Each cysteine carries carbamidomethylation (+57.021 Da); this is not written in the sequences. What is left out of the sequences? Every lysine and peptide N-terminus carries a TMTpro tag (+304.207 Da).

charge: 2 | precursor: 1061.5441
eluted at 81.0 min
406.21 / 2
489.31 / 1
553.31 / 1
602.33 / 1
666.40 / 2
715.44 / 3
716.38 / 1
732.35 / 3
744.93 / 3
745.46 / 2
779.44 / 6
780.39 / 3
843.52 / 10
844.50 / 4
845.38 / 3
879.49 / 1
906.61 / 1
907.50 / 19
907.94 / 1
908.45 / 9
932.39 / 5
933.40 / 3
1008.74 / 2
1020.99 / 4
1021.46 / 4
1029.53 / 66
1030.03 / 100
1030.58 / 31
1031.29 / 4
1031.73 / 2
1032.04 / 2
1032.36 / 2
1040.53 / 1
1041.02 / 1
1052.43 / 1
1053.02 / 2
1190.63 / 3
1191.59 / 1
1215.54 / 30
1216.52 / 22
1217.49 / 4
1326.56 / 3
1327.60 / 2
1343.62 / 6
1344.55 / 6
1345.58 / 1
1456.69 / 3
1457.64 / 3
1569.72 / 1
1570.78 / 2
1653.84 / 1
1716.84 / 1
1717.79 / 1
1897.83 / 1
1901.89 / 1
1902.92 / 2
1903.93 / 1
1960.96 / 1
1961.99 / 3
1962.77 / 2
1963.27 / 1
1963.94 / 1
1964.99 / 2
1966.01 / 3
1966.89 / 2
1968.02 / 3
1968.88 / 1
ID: TM(ox)LLQPGESLGSYSYR 99%
Monoisotopic mass: 2121.0737 Da
Precursor mass error: -0.0 ppm
Matched intensity: 30%
Bond coverage: 8 of 15
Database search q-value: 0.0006
Observed mass: 2121.074 Da
Order taken from the database: P6-E8, G11-R16
Fragment ions: 406.21 -> b(1), 553.31 -> b(2), 666.40 -> b(3), 732.35 -> y(6), 779.44 -> b(4), 780.39 -> b(4) 13C, 845.38 -> y(7), 907.50 -> b(5), 932.39 -> y(8), 933.40 -> y(8) 13C, 1190.63 -> b(8), 1191.59 -> b(8) 13C, 1215.54 -> y(11), 1216.52 -> y(11) 13C, 1326.56 -> y(12)-17, 1327.60 -> y(12)-17 13C, 1343.62 -> y(12), 1344.55 -> y(12) 13C, 1456.69 -> y(13), 1457.64 -> y(13) 13C

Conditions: This sample is of Macaca mulatta origin. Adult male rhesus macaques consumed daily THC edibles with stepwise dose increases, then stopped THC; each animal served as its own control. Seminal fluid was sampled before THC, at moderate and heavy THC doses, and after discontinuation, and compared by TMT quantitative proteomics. Seminal fluid proteins digested on S-Trap micro with trypsin, labelled with TMTpro 18-plex in two plexes with pooled references; 2D reversed-phase fractionation (20 fractions), 140-min LC, Orbitrap Fusion SPS-MS3. Sample conditions: run type: fraction series; material: seminal fluid; mixed conditions: pre-THC, moderate THC, heavy THC and post-discontinuation samples plus pooled reference. Proteolytic enzyme: trypsin. The measurements were made on Orbitrap Fusion. Fragment m/z values are accurate only to about 0.5.